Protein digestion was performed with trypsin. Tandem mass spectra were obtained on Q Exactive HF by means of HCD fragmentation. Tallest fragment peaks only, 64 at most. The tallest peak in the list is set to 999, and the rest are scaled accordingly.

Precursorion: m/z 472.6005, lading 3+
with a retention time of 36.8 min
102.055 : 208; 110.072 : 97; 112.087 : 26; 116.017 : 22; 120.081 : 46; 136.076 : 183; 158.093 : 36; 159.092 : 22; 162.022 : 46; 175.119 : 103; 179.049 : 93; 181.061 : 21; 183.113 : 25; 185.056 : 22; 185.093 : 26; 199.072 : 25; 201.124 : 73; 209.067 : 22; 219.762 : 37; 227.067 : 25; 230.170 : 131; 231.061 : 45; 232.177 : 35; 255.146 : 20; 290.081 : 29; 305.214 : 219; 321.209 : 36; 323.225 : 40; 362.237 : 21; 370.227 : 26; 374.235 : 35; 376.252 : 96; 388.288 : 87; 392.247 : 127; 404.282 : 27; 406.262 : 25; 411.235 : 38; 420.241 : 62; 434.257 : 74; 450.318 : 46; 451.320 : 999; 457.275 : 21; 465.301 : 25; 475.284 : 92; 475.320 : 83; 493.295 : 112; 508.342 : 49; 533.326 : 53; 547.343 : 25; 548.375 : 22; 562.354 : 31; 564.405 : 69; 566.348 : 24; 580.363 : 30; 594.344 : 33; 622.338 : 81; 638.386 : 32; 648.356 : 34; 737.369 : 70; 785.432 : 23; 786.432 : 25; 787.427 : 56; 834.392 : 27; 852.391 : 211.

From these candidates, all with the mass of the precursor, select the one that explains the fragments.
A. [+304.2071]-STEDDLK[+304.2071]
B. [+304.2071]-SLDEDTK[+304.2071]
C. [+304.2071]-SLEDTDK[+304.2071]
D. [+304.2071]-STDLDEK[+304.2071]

Final answer: A, [+304.2071]-STEDDLK[+304.2071].

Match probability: 98%
Assignments: 102.055: immonium E | 231.061: DD internal | 305.214: cleaved tag | 392.247: b(1) | 451.320: y(1) | 465.301: a(2) | 475.284: b(2)-H2O | 493.295: b(2) | 564.405: y(2) | 594.344: a(3) | 622.338: b(3) | 737.369: b(4) | 852.391: b(5)